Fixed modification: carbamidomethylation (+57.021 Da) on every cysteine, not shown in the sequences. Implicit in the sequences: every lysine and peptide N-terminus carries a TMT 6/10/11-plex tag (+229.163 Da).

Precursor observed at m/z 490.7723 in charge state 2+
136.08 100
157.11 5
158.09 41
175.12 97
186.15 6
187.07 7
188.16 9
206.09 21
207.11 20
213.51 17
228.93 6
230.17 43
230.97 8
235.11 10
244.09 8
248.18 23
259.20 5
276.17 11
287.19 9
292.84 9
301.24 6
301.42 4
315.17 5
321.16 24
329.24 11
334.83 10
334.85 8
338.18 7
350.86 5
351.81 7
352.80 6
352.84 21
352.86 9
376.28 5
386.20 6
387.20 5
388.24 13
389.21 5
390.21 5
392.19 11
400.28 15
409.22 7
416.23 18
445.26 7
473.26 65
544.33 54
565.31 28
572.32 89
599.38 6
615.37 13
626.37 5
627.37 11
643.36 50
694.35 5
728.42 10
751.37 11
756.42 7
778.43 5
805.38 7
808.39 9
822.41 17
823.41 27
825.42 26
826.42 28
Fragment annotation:
| m/z | ion |
|---|---|
| 175.12 | y1 +R |
| 338.18 | y2 +Y |
| 409.22 | y3 +A |
| 565.31 | y5 +GV |
| 694.35 | y6 +E |
| 287.19 | b1 +G |
| 416.23 | b2 +E |
| 473.26 | b3 +G |
| 572.32 | b4 +V |
| 643.36 | b5 +A |
| 157.11 | y1-H2O |
| 158.09 | y1-NH3 |
| 321.16 | y2-NH3 |
| 392.19 | y3-NH3 |
| 259.20 | a1 |
| 388.24 | a2 |
| 445.26 | a3 |
| 544.33 | a4 |
| 615.37 | a5 |
| 187.07 | int. EG |
| 207.11 | int. AY-CO |
| 235.11 | int. AY |
| 136.08 | imm(Y) |
| 230.17 | cleaved tag |
Putative IDs:
1. GEGVAYR (0.99)
Modifications: only the fixed ones; Explained intensity: 63%; Backbone bonds with an ion: 6 of 6; Observed mass: 979.530 Da; Order not shown by the fragments: none

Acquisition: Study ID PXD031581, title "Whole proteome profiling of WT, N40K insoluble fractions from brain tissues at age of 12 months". The biological source of the sample is Mus musculus. Sample details: run type: fraction series; material: hippocampus; time: 12 months of age; extract: RIPA-insoluble fraction (8 M urea, 2% SDS); tmt mix: wild type and N40K transgenic; fraction: 25. Digestion protease: trypsin. MS2 spectra: HCD, acquired on Q Exactive HF.